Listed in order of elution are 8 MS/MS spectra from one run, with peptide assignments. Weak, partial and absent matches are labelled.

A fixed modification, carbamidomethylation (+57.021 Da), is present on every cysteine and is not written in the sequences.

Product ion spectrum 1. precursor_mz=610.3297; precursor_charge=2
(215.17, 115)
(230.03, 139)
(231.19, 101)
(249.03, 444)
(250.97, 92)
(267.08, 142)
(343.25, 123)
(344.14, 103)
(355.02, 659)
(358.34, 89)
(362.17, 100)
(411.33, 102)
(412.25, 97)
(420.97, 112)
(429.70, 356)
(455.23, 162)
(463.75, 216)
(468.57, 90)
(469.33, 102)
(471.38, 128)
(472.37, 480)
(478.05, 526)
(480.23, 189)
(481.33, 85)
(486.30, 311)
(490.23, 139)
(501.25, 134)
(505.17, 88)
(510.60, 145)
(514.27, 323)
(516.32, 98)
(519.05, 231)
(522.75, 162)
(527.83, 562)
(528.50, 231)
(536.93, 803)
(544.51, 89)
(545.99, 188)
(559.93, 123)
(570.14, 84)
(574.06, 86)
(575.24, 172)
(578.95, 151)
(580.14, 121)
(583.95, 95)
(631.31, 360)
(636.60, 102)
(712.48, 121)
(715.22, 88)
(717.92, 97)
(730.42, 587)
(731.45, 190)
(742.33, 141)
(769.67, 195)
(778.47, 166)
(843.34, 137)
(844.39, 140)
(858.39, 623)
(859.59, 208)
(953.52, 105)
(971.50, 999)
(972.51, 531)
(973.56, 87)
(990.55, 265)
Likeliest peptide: TKKASDVQLTE
ID confidence: confident, 99%
Lower-ranked matches: none found
Calculated mass: 1218.6456 Da
Species: Schizosaccharomyces pombe
Peak identities: 249.03 is y2 | 362.17 is y3 | 490.23 is y4 | 990.55 is y9 | 559.93 is y10²⁺ | 230.03 is b2 | 358.34 is b3 | 516.32 is b5 | 631.31 is b6 | 730.42 is b7 | 858.39 is b8 | 971.50 is b9 | 486.30 is b9²⁺ | 536.93 is b10²⁺ | 844.39 is y8-H2O | 411.33 is b4-H2O | 953.52 is b9-H2O | 731.45 is b7 isotope | 859.59 is b8 isotope | 972.51 is b9 isotope

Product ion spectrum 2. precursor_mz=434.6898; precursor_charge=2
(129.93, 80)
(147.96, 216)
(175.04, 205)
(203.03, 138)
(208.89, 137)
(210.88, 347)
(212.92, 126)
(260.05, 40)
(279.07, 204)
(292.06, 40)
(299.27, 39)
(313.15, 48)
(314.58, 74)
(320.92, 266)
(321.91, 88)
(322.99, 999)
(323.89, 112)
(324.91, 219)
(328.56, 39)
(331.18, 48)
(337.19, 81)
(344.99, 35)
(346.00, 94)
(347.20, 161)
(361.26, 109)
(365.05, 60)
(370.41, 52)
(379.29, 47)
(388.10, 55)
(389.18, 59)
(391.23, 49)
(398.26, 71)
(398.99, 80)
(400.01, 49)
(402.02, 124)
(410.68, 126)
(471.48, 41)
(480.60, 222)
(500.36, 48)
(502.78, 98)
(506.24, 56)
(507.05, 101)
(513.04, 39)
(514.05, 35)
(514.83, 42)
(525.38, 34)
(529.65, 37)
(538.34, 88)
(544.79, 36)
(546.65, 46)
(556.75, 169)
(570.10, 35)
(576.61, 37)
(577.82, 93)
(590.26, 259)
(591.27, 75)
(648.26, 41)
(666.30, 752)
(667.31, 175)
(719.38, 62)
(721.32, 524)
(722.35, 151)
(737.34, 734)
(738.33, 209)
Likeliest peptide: MAKVCME
ID confidence: probable, 85%
Lower-ranked matches: none found
Calculated mass: 867.3653 Da
Species: Schizosaccharomyces pombe
Peak identities: 147.96 is y1 | 279.07 is y2 | 666.30 is y5 | 737.34 is y6 | 203.03 is b2 | 331.18 is b3 | 590.26 is b5 | 721.32 is b6 | 648.26 is y5-H2O | 719.38 is y6-H2O | 313.15 is b3-H2O | 175.04 is a2 | 591.27 is b5 isotope | 667.31 is y5 isotope | 722.35 is b6 isotope | 738.33 is y6 isotope

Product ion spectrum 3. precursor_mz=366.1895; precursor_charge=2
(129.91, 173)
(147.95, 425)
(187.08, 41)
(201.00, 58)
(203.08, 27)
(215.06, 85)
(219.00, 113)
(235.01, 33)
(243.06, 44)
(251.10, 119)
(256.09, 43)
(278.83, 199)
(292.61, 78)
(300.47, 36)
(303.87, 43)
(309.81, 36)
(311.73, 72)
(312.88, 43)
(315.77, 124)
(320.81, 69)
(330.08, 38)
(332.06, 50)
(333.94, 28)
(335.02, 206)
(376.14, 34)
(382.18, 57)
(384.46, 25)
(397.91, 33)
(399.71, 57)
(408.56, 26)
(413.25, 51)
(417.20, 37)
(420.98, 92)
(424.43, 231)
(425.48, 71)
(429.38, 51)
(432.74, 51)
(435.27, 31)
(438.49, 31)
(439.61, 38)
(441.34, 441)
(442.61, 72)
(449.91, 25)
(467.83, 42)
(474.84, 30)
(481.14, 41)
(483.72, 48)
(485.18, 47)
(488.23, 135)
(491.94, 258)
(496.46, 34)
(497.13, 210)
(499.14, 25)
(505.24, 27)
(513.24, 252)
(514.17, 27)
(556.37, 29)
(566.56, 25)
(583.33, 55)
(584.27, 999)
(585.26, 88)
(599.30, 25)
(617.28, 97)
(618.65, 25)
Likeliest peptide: no confident match

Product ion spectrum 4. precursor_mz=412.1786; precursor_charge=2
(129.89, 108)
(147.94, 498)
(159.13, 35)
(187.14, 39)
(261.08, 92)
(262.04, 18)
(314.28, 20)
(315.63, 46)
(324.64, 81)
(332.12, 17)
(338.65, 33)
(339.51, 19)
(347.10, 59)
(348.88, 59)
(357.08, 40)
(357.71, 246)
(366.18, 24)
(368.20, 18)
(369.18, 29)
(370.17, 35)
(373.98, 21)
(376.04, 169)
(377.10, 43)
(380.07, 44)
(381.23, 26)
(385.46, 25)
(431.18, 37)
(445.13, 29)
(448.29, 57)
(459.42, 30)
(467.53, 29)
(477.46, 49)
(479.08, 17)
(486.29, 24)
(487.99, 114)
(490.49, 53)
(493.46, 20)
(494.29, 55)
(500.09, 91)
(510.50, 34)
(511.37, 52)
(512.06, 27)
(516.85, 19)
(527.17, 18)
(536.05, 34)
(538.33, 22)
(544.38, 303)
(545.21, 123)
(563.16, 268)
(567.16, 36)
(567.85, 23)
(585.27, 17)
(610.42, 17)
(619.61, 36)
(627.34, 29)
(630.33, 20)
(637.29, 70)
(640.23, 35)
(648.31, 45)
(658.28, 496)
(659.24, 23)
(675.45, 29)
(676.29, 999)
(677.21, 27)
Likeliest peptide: SVCTDIE
ID confidence: probable, 95%
Lower-ranked matches: none found
Calculated mass: 822.3429 Da
Species: Schizosaccharomyces pombe
Peak identities: 147.94 is y1 | 261.08 is y2 | 376.04 is y3 | 637.29 is y5 | 187.14 is b2 | 347.10 is b3 | 448.29 is b4 | 563.16 is b5 | 676.29 is b6 | 129.89 is y1-H2O | 658.28 is b6-H2O | 159.13 is a2 | 377.10 is y3 isotope | 659.24 is b6-H2O isotope | 677.21 is b6 isotope

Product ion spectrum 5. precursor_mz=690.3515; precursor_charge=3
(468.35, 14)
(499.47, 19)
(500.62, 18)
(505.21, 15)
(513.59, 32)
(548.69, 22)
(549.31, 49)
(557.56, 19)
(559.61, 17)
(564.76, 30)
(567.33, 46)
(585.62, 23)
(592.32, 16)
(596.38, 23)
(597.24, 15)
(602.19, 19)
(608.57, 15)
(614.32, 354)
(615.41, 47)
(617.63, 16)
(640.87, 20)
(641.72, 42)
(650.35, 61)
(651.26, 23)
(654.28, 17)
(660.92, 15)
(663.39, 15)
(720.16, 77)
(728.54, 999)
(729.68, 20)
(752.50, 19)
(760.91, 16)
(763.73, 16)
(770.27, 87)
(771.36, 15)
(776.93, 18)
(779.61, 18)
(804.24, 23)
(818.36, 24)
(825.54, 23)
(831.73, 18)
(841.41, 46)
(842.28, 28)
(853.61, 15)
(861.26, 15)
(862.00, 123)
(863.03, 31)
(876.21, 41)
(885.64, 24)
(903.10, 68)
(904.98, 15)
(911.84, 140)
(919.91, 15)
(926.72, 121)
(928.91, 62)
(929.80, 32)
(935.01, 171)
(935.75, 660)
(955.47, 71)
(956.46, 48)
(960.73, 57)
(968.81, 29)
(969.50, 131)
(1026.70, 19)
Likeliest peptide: no reliable match

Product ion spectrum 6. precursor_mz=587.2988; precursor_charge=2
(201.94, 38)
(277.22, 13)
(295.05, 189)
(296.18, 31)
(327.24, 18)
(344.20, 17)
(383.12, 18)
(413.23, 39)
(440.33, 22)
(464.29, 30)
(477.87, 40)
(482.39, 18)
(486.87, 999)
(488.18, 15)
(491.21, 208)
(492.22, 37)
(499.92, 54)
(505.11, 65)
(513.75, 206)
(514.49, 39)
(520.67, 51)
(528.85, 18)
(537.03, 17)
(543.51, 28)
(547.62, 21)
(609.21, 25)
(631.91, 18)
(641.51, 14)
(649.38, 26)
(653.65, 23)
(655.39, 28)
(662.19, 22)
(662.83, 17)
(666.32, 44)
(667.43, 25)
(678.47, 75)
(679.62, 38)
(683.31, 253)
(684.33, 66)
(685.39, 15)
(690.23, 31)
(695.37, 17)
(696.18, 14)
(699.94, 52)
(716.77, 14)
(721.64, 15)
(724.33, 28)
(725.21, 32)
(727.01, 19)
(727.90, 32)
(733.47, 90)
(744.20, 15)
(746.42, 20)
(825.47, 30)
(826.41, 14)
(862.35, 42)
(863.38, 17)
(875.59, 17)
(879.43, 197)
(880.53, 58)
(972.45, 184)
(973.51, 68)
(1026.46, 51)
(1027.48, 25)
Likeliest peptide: SNPERVPVFE
ID confidence: confident, 98%
Lower-ranked matches: none found
Calculated mass: 1172.5826 Da
Species: Schizosaccharomyces pombe
Peak identities: 295.05 is y2 | 491.21 is y4 | 972.45 is y8 | 486.87 is y8²⁺ | 201.94 is b2 | 683.31 is b6 | 879.43 is b8 | 1026.46 is b9 | 513.75 is b9²⁺ | 666.32 is b6-NH3 | 862.35 is b8-NH3 | 655.39 is a6 | 492.22 is y4 isotope | 667.43 is b6-NH3 isotope | 684.33 is b6 isotope | 863.38 is b8-NH3 isotope | 880.53 is b8 isotope | 973.51 is y8 isotope | 1027.48 is b9 isotope

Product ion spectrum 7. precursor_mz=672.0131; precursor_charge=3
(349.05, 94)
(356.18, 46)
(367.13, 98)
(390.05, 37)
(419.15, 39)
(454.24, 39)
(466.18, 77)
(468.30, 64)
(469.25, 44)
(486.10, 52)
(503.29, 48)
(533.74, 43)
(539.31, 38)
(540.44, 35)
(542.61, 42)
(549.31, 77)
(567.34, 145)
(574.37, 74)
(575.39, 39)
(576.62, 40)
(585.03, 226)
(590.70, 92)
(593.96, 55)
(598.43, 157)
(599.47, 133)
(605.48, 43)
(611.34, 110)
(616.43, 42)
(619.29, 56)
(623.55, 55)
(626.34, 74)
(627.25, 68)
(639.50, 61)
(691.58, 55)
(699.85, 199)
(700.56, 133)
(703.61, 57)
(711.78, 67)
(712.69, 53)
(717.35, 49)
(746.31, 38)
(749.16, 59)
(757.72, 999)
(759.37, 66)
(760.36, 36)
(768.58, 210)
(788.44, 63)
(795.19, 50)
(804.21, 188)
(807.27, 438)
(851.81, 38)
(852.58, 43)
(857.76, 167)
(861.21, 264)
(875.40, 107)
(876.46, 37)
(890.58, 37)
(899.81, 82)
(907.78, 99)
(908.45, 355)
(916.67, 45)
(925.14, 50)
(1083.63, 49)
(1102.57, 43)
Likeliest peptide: QATTVDFATYRSVLANKE
ID confidence: confident, 99%
Lower-ranked matches: none found
Calculated mass: 2013.0167 Da
Species: Schizosaccharomyces pombe
Peak identities: 390.05 is y3 | 574.37 is y5 | 590.70 is y10²⁺ | 626.34 is y11²⁺ | 699.85 is y12²⁺ | 757.72 is y13²⁺ | 807.27 is y14²⁺ | 857.76 is y15²⁺ | 908.45 is y16²⁺ | 616.43 is b6 | 746.31 is b7-NH3 | 768.58 is b14-H2O²⁺ | 804.21 is b15-H2O²⁺ | 861.21 is b16-H2O²⁺

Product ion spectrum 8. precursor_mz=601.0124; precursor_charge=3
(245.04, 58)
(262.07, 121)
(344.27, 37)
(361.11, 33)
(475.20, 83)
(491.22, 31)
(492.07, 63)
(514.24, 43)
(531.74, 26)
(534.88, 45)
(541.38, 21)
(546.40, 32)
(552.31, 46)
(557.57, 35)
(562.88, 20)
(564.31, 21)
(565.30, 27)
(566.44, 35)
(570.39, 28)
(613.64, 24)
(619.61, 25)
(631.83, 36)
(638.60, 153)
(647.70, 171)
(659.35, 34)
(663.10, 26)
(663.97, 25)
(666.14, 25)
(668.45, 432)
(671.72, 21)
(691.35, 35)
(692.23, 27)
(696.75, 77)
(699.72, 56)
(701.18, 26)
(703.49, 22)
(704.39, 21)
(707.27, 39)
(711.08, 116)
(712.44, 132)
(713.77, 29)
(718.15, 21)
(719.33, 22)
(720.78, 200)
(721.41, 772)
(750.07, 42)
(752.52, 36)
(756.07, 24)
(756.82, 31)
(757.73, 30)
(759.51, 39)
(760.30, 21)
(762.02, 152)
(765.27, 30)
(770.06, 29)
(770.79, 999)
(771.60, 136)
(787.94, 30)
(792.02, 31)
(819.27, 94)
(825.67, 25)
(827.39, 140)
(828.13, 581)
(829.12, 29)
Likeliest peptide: TNLKKQGVLPLTFVNE
ID confidence: probable, 85%
Lower-ranked matches: none found
Calculated mass: 1800.0145 Da
Species: Schizosaccharomyces pombe
Peak identities: 262.07 is y2 | 361.11 is y3 | 819.27 is y7 | 647.70 is b12²⁺ | 721.41 is b13²⁺ | 770.79 is b14²⁺ | 827.39 is b15²⁺ | 638.60 is b12-H2O²⁺

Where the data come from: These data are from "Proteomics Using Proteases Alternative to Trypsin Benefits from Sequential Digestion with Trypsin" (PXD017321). Organism: Schizosaccharomyces pombe OY26. Sample details: strain: oy26; material: whole cell lysate; extract: in-gel digest with GluC. The protease here was Glu-C. Acquired on LTQ Orbitrap Elite with CID. Fragment tolerance: 0.5 m/z.